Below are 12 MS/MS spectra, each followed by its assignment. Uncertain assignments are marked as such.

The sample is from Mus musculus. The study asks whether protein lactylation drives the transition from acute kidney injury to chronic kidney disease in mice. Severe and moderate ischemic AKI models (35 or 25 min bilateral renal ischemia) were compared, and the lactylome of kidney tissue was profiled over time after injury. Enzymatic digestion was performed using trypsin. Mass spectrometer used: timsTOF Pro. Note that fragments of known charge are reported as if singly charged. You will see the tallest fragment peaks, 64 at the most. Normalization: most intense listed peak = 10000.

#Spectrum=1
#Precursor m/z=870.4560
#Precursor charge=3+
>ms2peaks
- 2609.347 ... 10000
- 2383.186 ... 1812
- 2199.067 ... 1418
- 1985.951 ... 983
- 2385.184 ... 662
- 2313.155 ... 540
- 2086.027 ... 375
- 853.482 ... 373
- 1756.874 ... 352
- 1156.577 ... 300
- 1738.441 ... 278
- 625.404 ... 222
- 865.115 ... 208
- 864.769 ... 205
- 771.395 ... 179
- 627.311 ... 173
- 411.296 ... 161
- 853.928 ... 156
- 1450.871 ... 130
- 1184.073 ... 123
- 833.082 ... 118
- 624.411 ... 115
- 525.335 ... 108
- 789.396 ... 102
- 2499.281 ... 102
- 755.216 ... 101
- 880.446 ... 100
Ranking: {"IIAINVNDPEAEKFHDIDDVK[hydroxyisobutyryl]K": "20%", "IIAINVNDPEAEK[hydroxyisobutyryl]FHDIDDVKK": "15%", "other": "65%"}
Localization is not certain.
Fragment assignments under the best match: {"2609.347": "precursor", "2383.186": "y20", "2199.067": "y18", "1985.951": "y16", "853.482": "b8", "1756.874": "y14", "1156.577": "y19^2", "864.769": "precursor-NH3^3", "411.296": "b4", "624.411": "b6", "525.335": "b5"}

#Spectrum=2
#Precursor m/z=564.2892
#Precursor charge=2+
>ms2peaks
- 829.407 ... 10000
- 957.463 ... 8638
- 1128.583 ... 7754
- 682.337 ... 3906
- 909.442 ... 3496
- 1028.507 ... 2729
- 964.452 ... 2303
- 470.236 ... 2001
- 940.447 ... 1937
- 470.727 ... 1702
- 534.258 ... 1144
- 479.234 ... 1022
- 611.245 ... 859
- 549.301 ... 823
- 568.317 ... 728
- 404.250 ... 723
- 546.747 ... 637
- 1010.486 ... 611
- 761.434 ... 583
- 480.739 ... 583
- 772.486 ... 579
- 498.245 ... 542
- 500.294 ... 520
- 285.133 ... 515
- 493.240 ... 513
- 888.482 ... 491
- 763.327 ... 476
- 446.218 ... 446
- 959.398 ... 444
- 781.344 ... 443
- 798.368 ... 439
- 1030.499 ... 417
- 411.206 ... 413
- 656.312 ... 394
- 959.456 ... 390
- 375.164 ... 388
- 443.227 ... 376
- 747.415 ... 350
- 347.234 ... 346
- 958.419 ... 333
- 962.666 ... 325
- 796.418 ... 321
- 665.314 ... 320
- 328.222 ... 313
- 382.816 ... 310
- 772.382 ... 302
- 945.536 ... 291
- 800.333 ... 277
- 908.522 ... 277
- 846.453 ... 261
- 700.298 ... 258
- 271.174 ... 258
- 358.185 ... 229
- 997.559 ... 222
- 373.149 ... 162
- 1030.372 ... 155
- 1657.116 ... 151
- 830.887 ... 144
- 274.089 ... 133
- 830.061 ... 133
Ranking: {"VAQFDYGK[Lactyl]K": "60%", "VAQFDYGKK[Lactyl]": "15%", "other": "25%"}
Localization is not certain.
Fragment assignments under the best match: {"829.407": "y6", "957.463": "y7", "682.337": "y5", "1028.507": "y8", "964.452": "b8-NH3", "470.236": "y7-H2O^2", "940.447": "y7-NH3", "470.727": "y7-NH3^2", "479.234": "y7^2", "549.301": "y4-H2O", "404.250": "y3", "1010.486": "y8-H2O", "763.327": "b7-H2O", "781.344": "b7", "347.234": "y2", "665.314": "y5-NH3", "271.174": "a3"}

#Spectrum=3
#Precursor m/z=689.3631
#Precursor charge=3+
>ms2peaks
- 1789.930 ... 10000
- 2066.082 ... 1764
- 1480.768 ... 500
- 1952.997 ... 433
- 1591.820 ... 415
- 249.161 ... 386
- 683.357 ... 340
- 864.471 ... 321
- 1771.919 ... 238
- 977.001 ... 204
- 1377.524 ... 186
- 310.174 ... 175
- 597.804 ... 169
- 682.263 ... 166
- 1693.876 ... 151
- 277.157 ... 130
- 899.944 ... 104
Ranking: {"IYPTFLHLHGK[hydroxyisobutyryl]TFDYK": "35%", "other": "65%"}
Fragment assignments: {"1789.930": "y14", "2066.082": "precursor", "1952.997": "y15", "1591.820": "y12", "249.161": "a2", "683.357": "precursor-H2O^3", "1771.919": "y14-H2O", "977.001": "y15^2", "310.174": "y2", "597.804": "y9^2", "277.157": "b2"}

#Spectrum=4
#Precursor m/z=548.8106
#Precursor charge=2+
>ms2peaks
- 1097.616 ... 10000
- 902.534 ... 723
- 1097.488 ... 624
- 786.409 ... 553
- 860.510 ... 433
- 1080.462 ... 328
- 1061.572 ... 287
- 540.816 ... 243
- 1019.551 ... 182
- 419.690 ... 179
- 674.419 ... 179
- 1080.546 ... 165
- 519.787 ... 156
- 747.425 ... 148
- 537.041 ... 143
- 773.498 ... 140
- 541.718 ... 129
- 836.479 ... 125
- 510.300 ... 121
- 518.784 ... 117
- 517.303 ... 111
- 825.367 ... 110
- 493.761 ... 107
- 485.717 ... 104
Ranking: {"GHEVK[Lactyl]LVSR": "40%", "other": "60%"}
Fragment assignments: {"902.534": "y7", "674.419": "y5", "773.498": "y6"}

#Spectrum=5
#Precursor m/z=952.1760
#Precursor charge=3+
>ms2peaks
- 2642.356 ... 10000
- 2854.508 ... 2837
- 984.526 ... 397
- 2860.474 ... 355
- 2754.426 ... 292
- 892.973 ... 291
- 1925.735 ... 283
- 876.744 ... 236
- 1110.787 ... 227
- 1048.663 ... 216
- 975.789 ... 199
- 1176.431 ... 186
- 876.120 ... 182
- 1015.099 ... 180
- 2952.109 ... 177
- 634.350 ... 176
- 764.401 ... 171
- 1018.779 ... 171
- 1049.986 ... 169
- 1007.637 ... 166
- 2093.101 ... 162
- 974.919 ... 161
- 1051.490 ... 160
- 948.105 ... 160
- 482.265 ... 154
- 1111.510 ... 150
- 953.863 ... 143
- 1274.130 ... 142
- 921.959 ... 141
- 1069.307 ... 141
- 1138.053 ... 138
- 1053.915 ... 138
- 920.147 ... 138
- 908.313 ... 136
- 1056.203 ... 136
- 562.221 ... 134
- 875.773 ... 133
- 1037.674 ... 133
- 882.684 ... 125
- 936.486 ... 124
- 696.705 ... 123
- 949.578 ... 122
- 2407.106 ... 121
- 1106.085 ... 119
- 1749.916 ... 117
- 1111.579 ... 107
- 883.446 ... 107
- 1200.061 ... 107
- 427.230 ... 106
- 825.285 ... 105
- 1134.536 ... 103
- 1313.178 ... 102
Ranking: no reliable match

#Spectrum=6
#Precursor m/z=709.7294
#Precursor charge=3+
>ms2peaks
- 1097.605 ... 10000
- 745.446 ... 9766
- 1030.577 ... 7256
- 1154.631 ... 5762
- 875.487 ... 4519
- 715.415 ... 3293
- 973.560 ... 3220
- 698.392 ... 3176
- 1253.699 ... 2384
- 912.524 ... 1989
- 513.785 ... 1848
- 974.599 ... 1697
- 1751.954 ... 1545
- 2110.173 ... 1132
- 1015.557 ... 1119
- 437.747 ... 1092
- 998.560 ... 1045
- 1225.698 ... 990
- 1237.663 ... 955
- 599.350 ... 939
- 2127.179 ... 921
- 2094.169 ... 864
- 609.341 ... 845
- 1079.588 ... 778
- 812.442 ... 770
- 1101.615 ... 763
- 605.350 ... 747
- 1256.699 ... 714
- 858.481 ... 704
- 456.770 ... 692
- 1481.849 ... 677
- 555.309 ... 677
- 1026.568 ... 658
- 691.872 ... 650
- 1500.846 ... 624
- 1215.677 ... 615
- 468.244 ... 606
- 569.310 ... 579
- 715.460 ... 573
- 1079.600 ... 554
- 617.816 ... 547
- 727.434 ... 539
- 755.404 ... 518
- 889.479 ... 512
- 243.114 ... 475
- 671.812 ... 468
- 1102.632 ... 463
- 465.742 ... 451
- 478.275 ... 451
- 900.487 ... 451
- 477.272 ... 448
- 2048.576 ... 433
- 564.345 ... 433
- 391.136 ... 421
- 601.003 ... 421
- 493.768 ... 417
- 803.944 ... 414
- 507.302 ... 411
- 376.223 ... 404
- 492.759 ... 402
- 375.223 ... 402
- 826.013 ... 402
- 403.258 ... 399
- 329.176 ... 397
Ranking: {"IPAMTIAK[hydroxyisobutyryl]NAGVEGSLIVEK": "40%", "other": "60%"}
Fragment assignments: {"1097.605": "b10", "745.446": "y7", "1030.577": "y10", "1154.631": "b11", "973.560": "y9", "698.392": "b7", "1253.699": "b12", "912.524": "b8", "513.785": "b9^2", "437.747": "y8^2", "998.560": "y19-H2O^2", "1225.698": "a12", "2127.179": "precursor", "609.341": "b6-H2O", "1079.588": "b10-H2O", "1101.615": "y11", "456.770": "b8^2", "1026.568": "b9", "691.872": "b13^2", "1500.846": "y14", "1215.677": "y12", "569.310": "b11-NH3^2", "727.434": "y7-H2O", "478.275": "y9-H2O^2", "375.223": "y3"}

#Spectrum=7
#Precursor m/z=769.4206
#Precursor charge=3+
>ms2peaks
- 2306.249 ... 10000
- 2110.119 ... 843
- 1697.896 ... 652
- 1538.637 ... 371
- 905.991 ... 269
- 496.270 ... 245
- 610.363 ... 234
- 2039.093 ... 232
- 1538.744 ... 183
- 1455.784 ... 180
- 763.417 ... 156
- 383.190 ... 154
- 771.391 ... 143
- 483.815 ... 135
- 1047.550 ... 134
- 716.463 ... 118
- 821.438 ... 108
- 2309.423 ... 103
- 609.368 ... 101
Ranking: {"PVADLLGWQDTGSHITK[hydroxyisobutyryl]LLR": "40%", "other": "60%"}
Fragment assignments: {"2306.249": "precursor", "2110.119": "y18", "1697.896": "y14", "905.991": "y15^2", "496.270": "b5", "2039.093": "y17", "763.417": "precursor-H2O^3", "383.190": "b4", "483.815": "y7^2", "716.463": "y5", "609.368": "b6"}

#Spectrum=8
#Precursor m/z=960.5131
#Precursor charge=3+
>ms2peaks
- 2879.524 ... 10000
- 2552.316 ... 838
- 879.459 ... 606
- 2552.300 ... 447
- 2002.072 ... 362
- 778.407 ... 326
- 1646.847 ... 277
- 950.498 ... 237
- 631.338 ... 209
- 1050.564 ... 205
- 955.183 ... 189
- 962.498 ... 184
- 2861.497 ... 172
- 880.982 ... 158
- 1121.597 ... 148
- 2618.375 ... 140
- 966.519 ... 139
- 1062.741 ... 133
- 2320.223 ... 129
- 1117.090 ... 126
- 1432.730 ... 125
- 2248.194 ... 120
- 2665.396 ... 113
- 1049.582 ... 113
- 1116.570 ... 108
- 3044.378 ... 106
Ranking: {"ITLPAPNPDHVGGYK[hydroxyisobutyryl]LAVATFAGIENK": "40%", "other": "60%"}
Fragment assignments: {"2879.524": "precursor", "2552.316": "y24", "879.459": "y8", "778.407": "y7", "1646.847": "b15", "950.498": "y9", "631.338": "y6", "2320.223": "b22", "1432.730": "b14", "2665.396": "y25", "1049.582": "y10", "1116.570": "b21-NH3^2"}

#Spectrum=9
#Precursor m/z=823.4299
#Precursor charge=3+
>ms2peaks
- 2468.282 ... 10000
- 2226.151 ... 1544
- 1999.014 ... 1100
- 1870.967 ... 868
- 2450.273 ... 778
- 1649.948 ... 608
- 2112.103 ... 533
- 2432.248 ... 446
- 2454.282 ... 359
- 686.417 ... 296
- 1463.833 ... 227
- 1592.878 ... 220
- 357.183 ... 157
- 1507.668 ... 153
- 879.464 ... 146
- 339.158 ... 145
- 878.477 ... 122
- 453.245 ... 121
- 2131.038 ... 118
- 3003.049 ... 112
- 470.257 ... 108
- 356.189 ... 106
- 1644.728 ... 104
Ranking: {"EINLQDYEGHQK[hydroxyisobutyryl]QLQQVIAK": "40%", "other": "60%"}
Fragment assignments: {"2468.282": "precursor", "2226.151": "y18", "1999.014": "y16", "1870.967": "y15", "2112.103": "y17", "686.417": "y6", "1463.833": "y12", "1592.878": "y13", "357.183": "b3", "878.477": "y14^2", "470.257": "b4"}

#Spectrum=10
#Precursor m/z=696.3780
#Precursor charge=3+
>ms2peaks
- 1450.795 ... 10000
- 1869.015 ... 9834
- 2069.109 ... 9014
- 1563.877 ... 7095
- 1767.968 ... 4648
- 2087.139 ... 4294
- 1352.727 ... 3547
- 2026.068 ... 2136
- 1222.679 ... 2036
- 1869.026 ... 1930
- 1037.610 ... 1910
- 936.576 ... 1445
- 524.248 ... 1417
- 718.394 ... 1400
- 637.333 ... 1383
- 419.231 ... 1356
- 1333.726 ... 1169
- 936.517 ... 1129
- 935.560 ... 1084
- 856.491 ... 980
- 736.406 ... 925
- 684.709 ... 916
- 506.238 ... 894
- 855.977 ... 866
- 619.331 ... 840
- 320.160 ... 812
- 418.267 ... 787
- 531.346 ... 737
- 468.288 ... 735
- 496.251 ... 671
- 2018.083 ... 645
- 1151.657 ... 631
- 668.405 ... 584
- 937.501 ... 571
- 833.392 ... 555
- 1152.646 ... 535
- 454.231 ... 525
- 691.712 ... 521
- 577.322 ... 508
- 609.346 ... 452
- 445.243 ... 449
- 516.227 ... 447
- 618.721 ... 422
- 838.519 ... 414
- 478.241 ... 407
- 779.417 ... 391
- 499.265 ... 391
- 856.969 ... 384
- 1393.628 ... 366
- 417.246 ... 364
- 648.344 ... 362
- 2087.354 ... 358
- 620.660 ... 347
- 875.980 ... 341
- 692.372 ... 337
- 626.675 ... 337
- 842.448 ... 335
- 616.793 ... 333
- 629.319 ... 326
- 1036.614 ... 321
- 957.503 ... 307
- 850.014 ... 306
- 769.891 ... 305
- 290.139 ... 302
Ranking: {"AFTGFIVEADTPGIHIGK[hydroxyisobutyryl]K": "90%"}
PTMs: hydroxyisobutyrylation on K18 | Chemical formula: C97H151N23O28 | Order not shown by the fragments: A1-F2, G13-I14, G17-K19
Fragment assignments: {"1450.795": "y13", "1869.015": "y17", "1563.877": "y14", "1767.968": "y16", "1222.679": "y11", "524.248": "b5", "718.394": "b7-H2O", "637.333": "b6", "419.231": "int(TGFI)", "1333.726": "y12-H2O", "935.560": "y8", "736.406": "b7", "506.238": "b5-H2O", "855.977": "y15^2", "619.331": "b6-H2O", "320.160": "b3", "418.267": "y3", "531.346": "y4", "468.288": "y8^2", "1151.657": "y10", "668.405": "y5", "838.519": "y7", "875.980": "y16-NH3^2", "1036.614": "y9", "769.891": "b15-H2O^2"}

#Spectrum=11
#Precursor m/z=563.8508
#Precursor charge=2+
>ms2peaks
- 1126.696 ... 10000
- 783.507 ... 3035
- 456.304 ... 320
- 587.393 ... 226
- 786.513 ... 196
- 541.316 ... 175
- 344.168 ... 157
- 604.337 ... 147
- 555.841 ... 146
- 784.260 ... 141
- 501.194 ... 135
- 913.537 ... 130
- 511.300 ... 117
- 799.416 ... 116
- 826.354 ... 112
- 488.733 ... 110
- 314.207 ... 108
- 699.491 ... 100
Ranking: {"SQKPVVVK[hydroxyisobutyryl]R": "35%", "other": "65%"}
Fragment assignments: {"1126.696": "precursor", "783.507": "y6", "456.304": "y7^2", "587.393": "y4"}

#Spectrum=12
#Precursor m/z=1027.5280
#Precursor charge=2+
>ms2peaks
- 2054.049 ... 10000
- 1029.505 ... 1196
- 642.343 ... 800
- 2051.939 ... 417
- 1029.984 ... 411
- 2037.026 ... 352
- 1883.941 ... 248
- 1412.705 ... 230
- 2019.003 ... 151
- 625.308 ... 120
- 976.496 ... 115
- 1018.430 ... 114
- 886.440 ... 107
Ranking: {"GLLQTEPQNNQAK[hydroxyisobutyryl]ELER": "35%", "other": "65%"}
Fragment assignments: {"2054.049": "precursor", "642.343": "b6", "1883.941": "y15", "1412.705": "y11", "625.308": "b6-NH3"}